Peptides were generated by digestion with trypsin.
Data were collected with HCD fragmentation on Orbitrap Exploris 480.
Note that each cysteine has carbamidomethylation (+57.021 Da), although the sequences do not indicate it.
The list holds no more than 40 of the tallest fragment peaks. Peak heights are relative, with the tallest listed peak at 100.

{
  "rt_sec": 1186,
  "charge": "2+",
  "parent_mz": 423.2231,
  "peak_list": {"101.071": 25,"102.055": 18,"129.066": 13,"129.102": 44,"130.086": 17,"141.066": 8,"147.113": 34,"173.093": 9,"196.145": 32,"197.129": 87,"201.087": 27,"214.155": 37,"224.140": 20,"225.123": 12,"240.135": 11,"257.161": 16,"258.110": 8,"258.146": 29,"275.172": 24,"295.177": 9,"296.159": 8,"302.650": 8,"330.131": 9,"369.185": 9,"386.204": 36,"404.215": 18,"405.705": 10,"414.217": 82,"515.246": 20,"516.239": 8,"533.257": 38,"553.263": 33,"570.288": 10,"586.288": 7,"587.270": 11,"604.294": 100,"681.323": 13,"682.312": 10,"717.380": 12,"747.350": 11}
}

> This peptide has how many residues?
Peptide length = 7 residues.

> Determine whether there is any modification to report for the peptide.
Modifications to report: none.

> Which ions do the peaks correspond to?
{"y1": 147.113, "y2": 275.172, "y3": 404.215, "y4": 533.257, "y5": 604.294, "y5²⁺": 302.650, "y6": 717.380, "y1-H2O": 129.102, "y1-NH3": 130.086, "y2-H2O": 257.161, "y2-NH3": 258.146, "y3-H2O": 386.204, "y4-H2O": 515.246, "y5-H2O": 586.288, "y5-NH3": 587.270, "b2-H2O": 224.140, "b2-NH3": 225.123, "b3-H2O": 295.177, "b3-NH3": 296.159, "b5-H2O": 553.263, "b6-H2O": 681.323, "a1": 101.071, "a2": 214.155, "parent-H2O²⁺": 414.217, "AE-CO internal": 173.093, "AE internal": 201.087, "EQ internal": 258.110, "AEE internal": 330.131, "imm E": 102.055}

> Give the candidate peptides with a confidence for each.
{"QLAEEQK": "99%"}

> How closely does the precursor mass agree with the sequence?
m/z calculated: 423.2218. Resulting error: +3.1 ppm.

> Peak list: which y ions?
y1, y2, y3, y4, y5 and y6.

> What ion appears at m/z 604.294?
Peak m/z 604.294 -> y5: the last 5 residues (AEEQK), charge 1+.